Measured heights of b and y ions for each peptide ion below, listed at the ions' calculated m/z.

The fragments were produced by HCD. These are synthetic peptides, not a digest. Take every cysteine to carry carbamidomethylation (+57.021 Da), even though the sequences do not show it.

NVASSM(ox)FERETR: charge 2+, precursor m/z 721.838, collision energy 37
175.119 11 y1
214.119 19 b2
276.167 27 y2
285.156 6 b3
372.188 1 b4
405.209 2 y3
419.214 2 y6(2+)
561.310 4 y4
690.353 100 y5

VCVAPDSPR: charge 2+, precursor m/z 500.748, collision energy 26
260.106 77 b2
272.172 2 y2
286.145 3 y5(2+)
359.175 26 b3
430.212 11 b4
451.213 18 y8(2+)
474.231 2 y4
571.283 73 y5
642.321 72 y6
741.389 100 y7
901.420 7 y8

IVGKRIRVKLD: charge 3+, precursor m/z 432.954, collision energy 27
134.045 8 y1
213.160 6 b2
247.129 2 y2
375.224 2 y3
412.285 1 b7(2+)
474.292 1 y4
514.340 2 y8(2+)
525.867 15 b9(2+)
542.851 100 y9(2+)
582.409 11 b10(2+)
592.385 95 y10(2+)

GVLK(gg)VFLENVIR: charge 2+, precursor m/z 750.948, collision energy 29
157.097 6 b2
175.119 12 y1
270.181 8 b3
288.203 8 y2
387.271 3 y3
501.314 14 y4
512.319 27 b4
611.388 24 b5
616.362 32 y9(2+)
630.357 26 y5
672.904 41 y10(2+)
722.438 3 y11(2+)
743.441 31 y6
758.456 7 b6
871.540 5 b7
890.509 100 y7
989.578 92 y8
1000.583 3 b8
1213.694 2 b10
1231.716 14 y9
1326.778 1 b11
1344.800 4 y10

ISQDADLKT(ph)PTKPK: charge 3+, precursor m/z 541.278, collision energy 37
147.113 23 y1
201.123 23 b2
244.166 100 y2
372.261 12 y3
570.361 47 y5
589.813 5 y10(2+)
630.273 9 b6
754.871 6 y13(2+)

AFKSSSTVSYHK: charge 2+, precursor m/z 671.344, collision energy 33
147.113 12 y1
219.113 10 b2
284.172 27 y2
347.208 4 b3
434.240 13 b4
447.235 7 y3
521.272 3 b5
534.267 19 y4
562.291 55 y10(2+)
598.291 8 b11(2+)
633.336 7 y5
635.825 11 y11(2+)
734.383 7 y6
821.415 15 y7
908.447 32 y8
995.479 100 y9
1058.515 6 b10
1123.574 20 y10
1195.574 5 b11

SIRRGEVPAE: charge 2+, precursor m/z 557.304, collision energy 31
148.060 8 y1
201.123 3 b2
219.098 4 y2
316.150 100 y3
350.198 34 b6(2+)
357.224 3 b3
399.733 39 b7(2+)
415.219 15 y4
448.259 8 b8(2+)
457.246 5 y8(2+)
483.778 32 b9(2+)
513.326 5 b4
699.390 11 b6
757.384 3 y7
798.458 10 b7

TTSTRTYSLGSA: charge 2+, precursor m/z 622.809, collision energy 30
177.087 97 y2
203.103 86 b2
234.108 43 y3
290.135 5 b3
347.193 7 y4
434.225 7 y5
449.717 10 b8(2+)
478.246 4 y9(2+)
506.259 8 b9(2+)
534.770 4 b10(2+)
547.283 13 b5
578.286 4 b11(2+)
648.331 8 b6
811.394 36 b7
854.437 9 y8
898.427 75 b8
955.484 14 y9
1011.511 100 b9
1042.516 73 y10
1068.532 92 b10
1155.564 7 b11

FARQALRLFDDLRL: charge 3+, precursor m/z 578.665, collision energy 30
288.203 9 y2
401.287 49 y3
422.251 4 b7(2+)
516.314 4 y4
609.841 11 b10(2+)
667.354 100 b11(2+)
680.391 2 y11(2+)
778.409 2 y6

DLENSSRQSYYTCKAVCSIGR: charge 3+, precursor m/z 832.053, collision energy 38
175.119 45 y1
229.118 30 b2
232.140 13 y2
345.224 5 y3
358.161 7 b3
432.257 18 y4
445.747 6 y8(2+)
576.287 5 y10(2+)
592.287 49 y5
691.356 65 y6
762.393 100 y7
802.369 9 b7
890.488 40 y8
902.402 7 b15(2+)
930.428 6 b8
1011.978 7 y17(2+)
1017.460 15 b9
1050.518 31 y9
1068.999 11 y18(2+)
1133.521 17 y19(2+)
1151.566 24 y10
1180.523 18 b10

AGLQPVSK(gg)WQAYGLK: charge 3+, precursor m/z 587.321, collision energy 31
129.066 4 b2
147.113 13 y1
242.150 48 b3
260.197 3 y2
317.218 17 y3
370.208 16 b4
433.232 3 y7(2+)
467.261 2 b5
480.282 13 y4
541.293 2 b9(2+)
551.319 24 y5
554.301 4 y8(2+)
566.330 3 b6
597.817 16 y9(2+)
647.351 7 y10(2+)
653.362 2 b7
679.377 20 y6
695.878 100 y11(2+)
759.907 2 y12(2+)
844.960 1 y14(2+)
865.457 27 y7
895.500 2 b8
1107.595 4 y8
1194.627 16 y9
1293.695 2 y10
1390.748 3 y11